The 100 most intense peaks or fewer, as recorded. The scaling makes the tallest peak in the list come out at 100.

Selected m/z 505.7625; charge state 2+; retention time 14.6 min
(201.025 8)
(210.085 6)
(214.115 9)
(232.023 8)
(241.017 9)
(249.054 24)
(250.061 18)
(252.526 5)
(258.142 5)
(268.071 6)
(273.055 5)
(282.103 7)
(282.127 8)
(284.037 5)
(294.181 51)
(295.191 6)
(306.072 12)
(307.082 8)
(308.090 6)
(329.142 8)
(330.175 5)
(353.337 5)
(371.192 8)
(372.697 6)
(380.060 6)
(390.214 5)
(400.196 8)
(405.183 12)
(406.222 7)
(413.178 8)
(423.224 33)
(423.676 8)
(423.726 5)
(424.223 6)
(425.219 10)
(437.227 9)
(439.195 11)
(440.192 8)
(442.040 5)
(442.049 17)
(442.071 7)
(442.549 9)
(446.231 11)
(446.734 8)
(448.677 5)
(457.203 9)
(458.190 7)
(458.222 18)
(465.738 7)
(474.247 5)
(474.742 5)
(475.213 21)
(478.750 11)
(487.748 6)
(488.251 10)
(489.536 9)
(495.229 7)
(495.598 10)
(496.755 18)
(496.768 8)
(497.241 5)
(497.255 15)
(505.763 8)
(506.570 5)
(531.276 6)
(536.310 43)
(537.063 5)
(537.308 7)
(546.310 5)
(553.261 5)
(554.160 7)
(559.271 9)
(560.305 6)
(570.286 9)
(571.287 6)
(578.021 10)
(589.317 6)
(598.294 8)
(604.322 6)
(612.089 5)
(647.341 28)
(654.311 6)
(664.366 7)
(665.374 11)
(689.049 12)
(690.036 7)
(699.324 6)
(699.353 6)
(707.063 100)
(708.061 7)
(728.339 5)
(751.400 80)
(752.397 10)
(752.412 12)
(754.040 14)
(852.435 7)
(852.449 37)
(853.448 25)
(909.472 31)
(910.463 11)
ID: TGTSQIEKF (very high, 99%)
Mods: none; Theoretical neutral mass: 1009.5080 Da; Precursor mass error: +2.4 ppm; Matched intensity: 42%; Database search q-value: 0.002; Protein match: Nuclear receptor subfamily 2 group C member 2 (Nr2c2, P49117); Residues: 509-517; Measured neutral mass: 1009.510 Da
Fragment assignments: 751.400 [y6]; 294.181 [y2]; 536.310 [y4]; 852.449 [y7]; 423.224 [y3]; 909.472 [y8]; 647.341 [y5-NH3]; 853.448 [y7 M+1]; 475.213 [b5]; 458.222 [int SQIE]; 496.755 [prec-H2O^2]; 497.255 [prec-H2O^2 M+1]; 446.231 [y8-H2O^2]; 752.397 [y6 M+1]; 570.286 [b6-H2O]; 457.203 [b5-H2O]; 505.763 [prec^2]; 446.734 [y8-H2O^2 M+1]; 329.142 [b4-H2O]; 371.192 [int QIE]; 664.366 [y5]; 458.190 [b5-NH3]; 699.324 [b7-H2O]; 571.287 [b6-H2O M+1]

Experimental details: The sample analysed here came from Mus musculus. The sample: material: plasma; extract: endogenous peptide extract. The spectra come from peptides that were not subjected to protease digestion. Note that the instrument was timsTOF HT.